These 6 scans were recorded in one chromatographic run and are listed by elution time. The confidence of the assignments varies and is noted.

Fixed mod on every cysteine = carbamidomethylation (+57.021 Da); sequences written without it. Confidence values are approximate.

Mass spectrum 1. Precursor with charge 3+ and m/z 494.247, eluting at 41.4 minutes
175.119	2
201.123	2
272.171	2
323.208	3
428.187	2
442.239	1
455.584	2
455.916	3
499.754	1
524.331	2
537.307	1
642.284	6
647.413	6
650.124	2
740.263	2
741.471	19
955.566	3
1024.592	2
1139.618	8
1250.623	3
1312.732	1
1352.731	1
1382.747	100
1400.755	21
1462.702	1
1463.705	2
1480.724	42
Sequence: SRDS[+79.9663]VDSLRIPR
ID confidence: 0.70
Next best: S[+79.9663]RDSVDSLRIPR, probability 0.25
The fragments leave the site open.
Fragment annotation (best match):
1480.724 parent
741.471 y6
1139.618 y10-H3PO4
642.284 b6-H3PO4
955.566 y8
1024.592 y9-H3PO4
524.331 y4-NH3
428.187 b4-H3PO4
272.171 y2
740.263 b6
175.119 y1
499.754 b9-H3PO4++

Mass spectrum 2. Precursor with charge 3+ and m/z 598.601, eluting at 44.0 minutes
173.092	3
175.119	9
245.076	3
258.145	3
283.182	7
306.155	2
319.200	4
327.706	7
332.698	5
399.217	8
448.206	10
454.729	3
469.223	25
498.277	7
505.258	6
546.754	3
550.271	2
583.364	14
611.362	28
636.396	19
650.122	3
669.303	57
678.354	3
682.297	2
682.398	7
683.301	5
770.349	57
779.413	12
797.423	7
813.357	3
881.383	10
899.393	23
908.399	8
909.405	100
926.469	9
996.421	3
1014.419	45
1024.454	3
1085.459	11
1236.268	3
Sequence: KRGS[+79.9663]SIADETAEYMR
ID confidence: 0.55
Next best: KRGSS[+79.9663]IADETAEYMR, probability 0.45
The fragments leave the site open.
Fragment annotation (best match):
669.303 y5
770.349 y6
1014.419 y8
611.362 b6-H3PO4
469.223 y3
899.393 y7
1085.459 y9
448.206 b8++
881.383 y7-H2O
926.469 b9-H3PO4
175.119 y1
399.217 b8-H3PO4++
797.423 b8-H3PO4
498.277 b5-H3PO4
682.398 b7-H3PO4
1024.454 b9
245.076 DE internal
996.421 y8-H2O
173.092 TA internal

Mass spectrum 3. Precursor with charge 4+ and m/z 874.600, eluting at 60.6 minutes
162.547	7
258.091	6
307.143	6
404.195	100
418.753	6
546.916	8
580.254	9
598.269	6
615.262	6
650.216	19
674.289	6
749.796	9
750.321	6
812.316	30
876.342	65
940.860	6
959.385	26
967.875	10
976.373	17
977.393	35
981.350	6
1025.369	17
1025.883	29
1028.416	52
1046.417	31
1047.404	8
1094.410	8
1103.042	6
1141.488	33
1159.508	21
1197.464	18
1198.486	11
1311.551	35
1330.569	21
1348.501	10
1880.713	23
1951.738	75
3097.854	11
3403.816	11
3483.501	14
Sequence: SEQHTDNFSLSTVAEGS[+79.9663]QANDCTCKEDPCK
ID confidence: 0.90
Fragment annotation:
404.195 y3
876.342 y15-H3PO4++
1141.488 b10-H2O
1046.417 b9
812.316 b7
959.385 b8
1880.713 y16-H3PO4
1159.508 b10
1197.464 y9
976.373 y17-H3PO4++
1025.369 y17++
580.254 b10++
258.091 PC internal
940.860 y16-H3PO4++
307.143 y2
615.262 b11-NH3++
674.289 b12++

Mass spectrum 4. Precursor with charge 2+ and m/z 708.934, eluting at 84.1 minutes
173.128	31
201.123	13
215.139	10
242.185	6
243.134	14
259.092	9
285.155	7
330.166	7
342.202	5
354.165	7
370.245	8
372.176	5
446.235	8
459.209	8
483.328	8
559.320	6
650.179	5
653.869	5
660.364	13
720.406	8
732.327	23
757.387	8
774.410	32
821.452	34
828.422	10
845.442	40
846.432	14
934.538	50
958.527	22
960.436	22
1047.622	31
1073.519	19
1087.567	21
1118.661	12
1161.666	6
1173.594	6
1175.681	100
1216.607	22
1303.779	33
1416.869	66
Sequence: LKGAILTTMLVTR
ID confidence: 0.99
Fragment annotation:
1175.681 y11
934.538 y8
821.452 y7
1303.779 y12
1047.622 y9
1118.661 y10
483.328 b5
720.406 y6
370.245 b4
242.185 b2
Probably mixed in: ELVIDLGEEQGGR/2 at m/z 707.86, with b2 243.134, b3 342.202, y7 732.327, y9 960.436, y10 1073.519

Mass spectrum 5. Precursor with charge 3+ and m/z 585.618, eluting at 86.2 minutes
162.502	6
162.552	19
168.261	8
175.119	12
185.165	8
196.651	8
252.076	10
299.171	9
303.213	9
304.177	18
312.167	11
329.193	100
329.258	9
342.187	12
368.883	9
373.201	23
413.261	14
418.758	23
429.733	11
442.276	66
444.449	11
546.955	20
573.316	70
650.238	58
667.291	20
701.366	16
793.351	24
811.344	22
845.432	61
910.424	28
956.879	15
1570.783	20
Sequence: RFS[+79.9663]PVSGVGSQMLPGR
ID confidence: 0.98
Fragment annotation:
329.193 y3
573.316 y5
442.276 y4
845.432 y8
910.424 b8
793.351 b7-H2O
373.201 b3-H3PO4
811.344 b7
667.291 b5
304.177 b2
701.366 y6
342.187 MLP internal
175.119 y1
312.167 y3-NH3

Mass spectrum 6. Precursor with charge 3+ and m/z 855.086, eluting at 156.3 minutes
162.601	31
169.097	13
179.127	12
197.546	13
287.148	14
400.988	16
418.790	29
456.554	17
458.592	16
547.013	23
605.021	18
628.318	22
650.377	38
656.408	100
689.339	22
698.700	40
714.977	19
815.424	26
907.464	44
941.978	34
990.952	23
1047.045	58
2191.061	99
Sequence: GFPAPLS[+79.9663]PSLSLSCEHFPSALLR
ID confidence: 0.60
Next best: something else, probability 0.40
Fragment annotation:
656.408 y6
2191.061 y19
1047.045 y19-H3PO4++
907.464 y16++
941.978 y17-H3PO4++
815.424 y14++
169.097 PA internal

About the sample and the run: The sample material stems from Carassius carassius. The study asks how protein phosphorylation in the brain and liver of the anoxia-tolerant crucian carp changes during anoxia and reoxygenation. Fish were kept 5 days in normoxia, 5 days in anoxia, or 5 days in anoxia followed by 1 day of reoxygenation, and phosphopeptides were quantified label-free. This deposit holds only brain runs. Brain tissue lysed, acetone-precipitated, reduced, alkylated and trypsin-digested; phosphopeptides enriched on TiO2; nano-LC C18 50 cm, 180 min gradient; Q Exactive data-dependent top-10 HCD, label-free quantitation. Sample conditions: material: brain; extract: phosphopeptides (TiO2 enrichment). Digestion protease: trypsin. For these measurements the instrument was Q Exactive.